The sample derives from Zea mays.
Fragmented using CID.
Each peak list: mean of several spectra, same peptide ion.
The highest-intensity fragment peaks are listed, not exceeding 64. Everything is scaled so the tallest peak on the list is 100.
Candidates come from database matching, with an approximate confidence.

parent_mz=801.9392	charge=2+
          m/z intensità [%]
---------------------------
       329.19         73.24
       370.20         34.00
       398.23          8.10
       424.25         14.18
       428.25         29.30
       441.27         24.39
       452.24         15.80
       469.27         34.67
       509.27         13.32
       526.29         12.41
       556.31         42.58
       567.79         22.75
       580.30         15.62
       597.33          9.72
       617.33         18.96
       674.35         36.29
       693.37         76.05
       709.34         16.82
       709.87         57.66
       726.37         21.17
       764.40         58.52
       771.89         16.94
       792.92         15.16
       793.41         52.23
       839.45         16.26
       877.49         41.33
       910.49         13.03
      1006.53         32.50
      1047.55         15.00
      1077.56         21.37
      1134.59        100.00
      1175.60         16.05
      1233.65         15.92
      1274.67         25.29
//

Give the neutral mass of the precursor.
1601.864 Da [(m/z − 1.00728) × 2].

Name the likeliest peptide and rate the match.
ALANVGAELAHQVPGR - 99%

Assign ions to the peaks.
1134.59  y11
693.37  y6
329.19  y3
764.40  y7
709.87  y14^2+
793.41  precursor-17^2+
556.31  y5
877.49  y8
674.35  y13^2+
469.27  b5
370.20  b4
1006.53  y9
428.25  y4
1274.67  b13
441.27  a5
567.79  y11^2+
1077.56  y10
726.37  b8
617.33  y12^2+
709.34  b8-17
839.45  b9
1175.60  b12
1233.65  y12
452.24  b5-17
580.30  b7-17
792.92  precursor-18^2+
1047.55  b11
509.27  b6-17
910.49  b10
526.29  b6
597.33  b7
398.23  internal LANV

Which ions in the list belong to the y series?
y3, y4, y5, y6, y7, y8, y9, y10, y11, y12, y13 and y14.

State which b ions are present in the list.
b4, b5, b6, b7, b8, b9, b10, b11, b12 and b13.